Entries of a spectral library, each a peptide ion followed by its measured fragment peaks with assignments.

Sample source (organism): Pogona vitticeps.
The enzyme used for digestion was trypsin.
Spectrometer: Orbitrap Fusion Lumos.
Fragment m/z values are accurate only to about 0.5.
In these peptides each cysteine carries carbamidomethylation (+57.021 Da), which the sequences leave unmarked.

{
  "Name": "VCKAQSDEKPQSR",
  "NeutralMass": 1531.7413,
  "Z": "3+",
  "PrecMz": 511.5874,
  "peaks": [[200.22,3],[232.23,6,"a2"],[240.16,7],[243.09,6],[244.26,9,"y4++ or y2-H2O"],[260.09,12,"b2"],[272.08,2],[289.29,5],[308.33,7],[363.83,14,"y6-H2O++"],[372.80,16,"y6++"],[390.29,3,"y3"],[419.71,2],[425.41,8,"y11+++"],[430.09,3],[438.68,3],[441.36,2],[442.95,2],[459.20,4,"b4"],[464.75,3],[469.48,2],[472.84,12],[473.95,7],[476.07,2],[478.91,65,"y12+++"],[481.51,5],[487.29,70,"y4"],[494.23,3],[496.44,2],[499.71,4],[500.51,2],[502.44,3],[505.41,4],[506.12,8],[524.23,3],[529.08,9],[530.14,3],[537.90,8,"y9++"],[555.91,3],[564.50,3],[573.50,38,"y10++"],[587.29,3,"b5"],[615.38,7,"y5"],[628.68,8,"y11-H2O++ or y11-NH3++"],[629.41,3],[637.49,100,"y11++"],[644.18,2],[653.09,5],[659.20,4],[690.27,6],[708.64,7],[709.41,4],[717.54,52,"y12++"],[744.40,6,"y6"],[771.41,3,"b7-H2O"],[787.46,4],[789.40,15,"b7"],[819.41,4],[859.58,5,"y7"],[901.47,2],[918.43,7,"b8"],[946.54,16,"y8"],[1074.58,4,"y9"],[1145.55,8,"y10"]]
}
Probability correct: 99%